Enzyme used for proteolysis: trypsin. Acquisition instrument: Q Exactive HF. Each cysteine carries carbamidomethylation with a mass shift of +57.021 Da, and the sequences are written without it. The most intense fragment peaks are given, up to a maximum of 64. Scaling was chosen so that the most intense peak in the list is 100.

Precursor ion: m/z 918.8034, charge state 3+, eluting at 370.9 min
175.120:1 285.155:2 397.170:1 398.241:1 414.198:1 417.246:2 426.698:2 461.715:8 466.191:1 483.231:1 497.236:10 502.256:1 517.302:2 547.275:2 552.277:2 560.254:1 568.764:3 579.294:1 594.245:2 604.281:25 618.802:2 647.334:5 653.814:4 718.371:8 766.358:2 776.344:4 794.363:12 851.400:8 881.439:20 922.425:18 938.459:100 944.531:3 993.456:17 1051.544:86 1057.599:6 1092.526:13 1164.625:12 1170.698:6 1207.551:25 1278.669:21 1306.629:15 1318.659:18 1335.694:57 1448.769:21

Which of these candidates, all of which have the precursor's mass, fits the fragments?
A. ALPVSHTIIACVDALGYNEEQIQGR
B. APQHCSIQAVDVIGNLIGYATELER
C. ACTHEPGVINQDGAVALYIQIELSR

Answer B: APQHCSIQAVDVIGNLIGYATELER. Matched fragment ions of the b and y series: 5 for A, 22 for B and 4 for C.

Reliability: 0.99
Explained peaks: y8 (938.46), y9 (1051.54), y12 (1335.69), b11++ (604.28), b11 (1207.55), y11 (1278.67), y13 (1448.77), y7 (881.44), b8 (922.43), y12-NH3 (1318.66), b9 (993.46), b12 (1306.63), b10 (1092.53), b7 (794.36), y10 (1164.63), b9++ (497.24), y6 (718.37), b8++ (461.72), y5 (647.33), b7-H2O (776.34), b12++ (653.81), y3 (417.25), b5 (594.25), int IGN (285.16), int QAVD (414.20), y1 (175.12), int IGNL (398.24)